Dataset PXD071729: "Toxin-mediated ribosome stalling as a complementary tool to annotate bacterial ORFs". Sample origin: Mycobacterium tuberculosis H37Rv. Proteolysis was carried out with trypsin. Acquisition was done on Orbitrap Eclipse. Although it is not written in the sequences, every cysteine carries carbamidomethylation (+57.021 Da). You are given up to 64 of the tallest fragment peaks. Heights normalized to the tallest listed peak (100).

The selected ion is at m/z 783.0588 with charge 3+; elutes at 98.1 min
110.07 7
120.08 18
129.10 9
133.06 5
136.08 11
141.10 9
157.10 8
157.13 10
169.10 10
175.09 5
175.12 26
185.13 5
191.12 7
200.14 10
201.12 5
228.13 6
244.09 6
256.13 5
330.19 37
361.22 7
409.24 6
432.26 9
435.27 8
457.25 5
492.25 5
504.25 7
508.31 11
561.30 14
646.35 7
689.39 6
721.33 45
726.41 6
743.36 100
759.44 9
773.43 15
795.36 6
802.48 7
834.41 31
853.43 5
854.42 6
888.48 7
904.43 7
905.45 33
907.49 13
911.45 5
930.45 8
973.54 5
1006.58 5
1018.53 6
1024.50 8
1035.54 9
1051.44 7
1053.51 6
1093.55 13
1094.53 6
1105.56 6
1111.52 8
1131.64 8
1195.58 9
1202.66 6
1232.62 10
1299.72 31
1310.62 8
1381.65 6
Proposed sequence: FAPPTLVNTEGDSLAICEASVR - 0.90
Elemental formula: C101H163N27O35S
Calculated monoisotopic mass: 2346.1526 Da
Share of listed intensity explained: 31%
Source protein: Uncharacterized protein (Rv0613c, I6Y897)
Residues: 654-675
Protein's organism: Mycobacterium tuberculosis
Observed mass: 2346.155 Da
Residues whose order the peaks leave open: F1-V7, N8-D12, S20-V21
Peak labels: 120.08 -> F immonium | 175.12 -> y1 | 191.12 -> a2 | 361.22 -> y3 | 409.24 -> PPTL internal | 432.26 -> y4 | 508.31 -> PPTLV internal | 561.30 -> y5 | 721.33 -> y6 | 726.41 -> b7 | 834.41 -> y7 | 905.45 -> y8 | 1018.53 -> y9 | 1053.51 -> b10-NH3 | 1105.56 -> y10